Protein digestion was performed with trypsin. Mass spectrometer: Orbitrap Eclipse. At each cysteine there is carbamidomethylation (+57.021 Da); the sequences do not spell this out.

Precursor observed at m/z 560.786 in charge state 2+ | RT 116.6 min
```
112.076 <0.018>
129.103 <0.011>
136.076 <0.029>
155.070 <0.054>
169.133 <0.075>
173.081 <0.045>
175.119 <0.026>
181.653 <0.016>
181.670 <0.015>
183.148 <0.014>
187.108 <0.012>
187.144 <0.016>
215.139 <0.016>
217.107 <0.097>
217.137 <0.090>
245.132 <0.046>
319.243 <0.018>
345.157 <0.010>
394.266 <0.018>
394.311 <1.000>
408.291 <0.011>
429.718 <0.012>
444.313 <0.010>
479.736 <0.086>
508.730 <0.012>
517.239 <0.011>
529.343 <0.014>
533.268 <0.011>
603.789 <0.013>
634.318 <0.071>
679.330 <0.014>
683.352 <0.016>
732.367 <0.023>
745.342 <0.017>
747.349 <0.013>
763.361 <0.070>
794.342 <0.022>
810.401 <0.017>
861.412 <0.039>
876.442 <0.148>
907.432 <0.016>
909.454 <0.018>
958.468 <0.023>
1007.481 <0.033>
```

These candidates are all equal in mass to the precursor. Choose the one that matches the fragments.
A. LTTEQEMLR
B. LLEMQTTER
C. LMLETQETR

The peptide is LMLETQETR (C).

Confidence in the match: 99%
Ion assignments: 175.119: y1, 533.268: y4, 634.318: y5, 763.361: y6, 876.442: y7, 1007.481: y8, 245.132: b2, 745.342: y6-H2O, 429.718: y7-H2O^2, 217.137: a2